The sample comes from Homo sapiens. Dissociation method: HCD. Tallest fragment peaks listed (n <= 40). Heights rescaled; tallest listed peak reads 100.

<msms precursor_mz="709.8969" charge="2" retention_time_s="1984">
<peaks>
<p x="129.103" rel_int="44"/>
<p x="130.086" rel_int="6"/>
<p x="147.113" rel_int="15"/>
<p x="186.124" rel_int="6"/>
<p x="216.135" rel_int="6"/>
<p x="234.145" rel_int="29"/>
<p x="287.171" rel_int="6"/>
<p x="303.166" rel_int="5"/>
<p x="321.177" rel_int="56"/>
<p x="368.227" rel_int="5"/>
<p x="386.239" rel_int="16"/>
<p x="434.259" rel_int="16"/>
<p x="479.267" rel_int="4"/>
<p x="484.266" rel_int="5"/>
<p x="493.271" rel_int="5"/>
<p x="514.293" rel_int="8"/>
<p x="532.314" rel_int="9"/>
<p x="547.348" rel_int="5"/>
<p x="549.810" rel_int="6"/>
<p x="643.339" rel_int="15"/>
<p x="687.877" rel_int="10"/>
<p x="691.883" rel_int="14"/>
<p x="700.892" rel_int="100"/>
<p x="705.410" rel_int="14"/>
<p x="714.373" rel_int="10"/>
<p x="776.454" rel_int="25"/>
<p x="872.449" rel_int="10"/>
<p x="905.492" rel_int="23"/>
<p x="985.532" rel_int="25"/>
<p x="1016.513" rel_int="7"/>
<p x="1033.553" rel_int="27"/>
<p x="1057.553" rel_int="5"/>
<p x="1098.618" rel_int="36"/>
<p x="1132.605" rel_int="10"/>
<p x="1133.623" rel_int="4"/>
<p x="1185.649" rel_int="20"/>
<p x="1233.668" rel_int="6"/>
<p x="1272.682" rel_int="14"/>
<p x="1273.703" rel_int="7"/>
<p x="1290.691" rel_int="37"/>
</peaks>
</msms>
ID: KGTVQEAGTLLSSK (confidence 99%)
Mods: none | Calculated monoisotopic mass: 1417.7777 Da | Matched intensity: 92% | Bonds covered: 12 of 13 | Observed mass: 1417.779 Da | Order taken from the database: G8-T9
Labelled peaks:
ion	m/z
y1	147.113
y2	234.145
y3	321.177
y4	434.259
y5	547.348
y7	705.410
y8	776.454
y9	905.492
y10	1033.553
y11	1132.605
y12	1233.668
y13	1290.691
b2	186.124
b3	287.171
b4	386.239
b5	514.293
b6	643.339
b7	714.373
b9	872.449
b10	985.532
b10^2	493.271
b11	1098.618
b11^2	549.810
b12	1185.649
b13	1272.682
y1-H2O	129.103
y1-NH3	130.086
y2-H2O	216.135
y3-H2O	303.166
y10-NH3	1016.513
b4-H2O	368.227
b10-H2O^2	484.266
prec-H2O^2	700.892